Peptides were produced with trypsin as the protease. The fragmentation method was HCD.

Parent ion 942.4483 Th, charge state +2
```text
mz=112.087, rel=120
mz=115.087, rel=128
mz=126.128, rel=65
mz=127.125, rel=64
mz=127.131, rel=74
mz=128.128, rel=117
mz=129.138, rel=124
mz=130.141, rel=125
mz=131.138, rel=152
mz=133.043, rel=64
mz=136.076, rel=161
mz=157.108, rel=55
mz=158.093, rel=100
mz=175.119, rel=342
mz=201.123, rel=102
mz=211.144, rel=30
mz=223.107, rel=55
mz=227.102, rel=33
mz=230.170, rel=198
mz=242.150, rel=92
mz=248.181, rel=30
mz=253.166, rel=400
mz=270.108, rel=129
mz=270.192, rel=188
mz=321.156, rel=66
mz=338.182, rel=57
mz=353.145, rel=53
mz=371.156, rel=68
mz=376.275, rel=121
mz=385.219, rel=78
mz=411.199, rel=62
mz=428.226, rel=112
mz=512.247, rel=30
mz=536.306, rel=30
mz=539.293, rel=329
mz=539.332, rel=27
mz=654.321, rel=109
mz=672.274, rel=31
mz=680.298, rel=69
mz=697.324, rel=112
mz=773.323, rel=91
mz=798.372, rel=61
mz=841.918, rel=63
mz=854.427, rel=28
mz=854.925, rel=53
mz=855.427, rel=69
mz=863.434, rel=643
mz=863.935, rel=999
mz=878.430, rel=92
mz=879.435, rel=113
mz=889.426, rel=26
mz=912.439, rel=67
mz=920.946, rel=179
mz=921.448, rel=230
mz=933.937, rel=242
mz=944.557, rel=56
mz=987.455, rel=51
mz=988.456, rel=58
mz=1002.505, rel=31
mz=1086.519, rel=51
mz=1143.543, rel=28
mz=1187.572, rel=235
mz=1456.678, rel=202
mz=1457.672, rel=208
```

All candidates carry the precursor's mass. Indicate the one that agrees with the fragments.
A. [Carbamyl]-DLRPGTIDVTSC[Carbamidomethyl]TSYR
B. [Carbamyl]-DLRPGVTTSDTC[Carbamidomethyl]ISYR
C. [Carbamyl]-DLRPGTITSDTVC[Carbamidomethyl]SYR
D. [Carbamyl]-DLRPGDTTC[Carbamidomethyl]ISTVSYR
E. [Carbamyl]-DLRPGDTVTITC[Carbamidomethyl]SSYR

E

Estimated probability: 0.99
Ions assigned: imm. R-NH3 (112.087) | imm. C(cam) (133.043) | imm. Y (136.076) | y1-H2O (157.108) | y1-NH3 (158.093) | y1 (175.119) | internal PGD (270.108) | y2-NH3 (321.156) | y2 (338.182) | internal PGDT (371.156) | b3-NH3 (411.199) | b3 (428.226) | y4 (512.247) | y5 (672.274) | b6-NH3 (680.298) | b6 (697.324) | y6 (773.323) | b7 (798.372) | y15-H2O²⁺ (854.427) | y15-NH3²⁺ (854.925) | y15-NH3²⁺ 13C (855.427) | y15²⁺ (863.434) | y15²⁺ 13C (863.935) | b8-H2O (879.435) | precursor-NH3²⁺ (933.937) | y8 (987.455) | y8 13C (988.456) | y9 (1086.519) | y10 (1187.572) | y13 (1456.678) | y13 13C (1457.672)